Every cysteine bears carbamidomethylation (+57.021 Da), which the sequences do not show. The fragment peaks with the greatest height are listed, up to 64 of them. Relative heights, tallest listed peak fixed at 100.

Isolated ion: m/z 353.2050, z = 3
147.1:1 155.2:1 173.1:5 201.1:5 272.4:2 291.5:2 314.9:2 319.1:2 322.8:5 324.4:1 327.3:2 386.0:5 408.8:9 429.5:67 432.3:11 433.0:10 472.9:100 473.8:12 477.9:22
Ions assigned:
173.1	a2+
201.1	b2+
322.8	y6++
429.5	y8++
472.9	y9++
Peptide candidates:
1. LSGRPAETVK, probability 99%
Elemental formula: C45H80N14O15 | Mass error: +0.4 ppm | Matched intensity: 69% | Bond coverage: 3 of 9 | Order not fixed by the main ion series: G3-R4, P5-K10

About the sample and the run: The enzyme used for digestion was trypsin. The peptides were measured on LTQ Orbitrap Velos. Fragment m/z values are accurate only to about 0.5.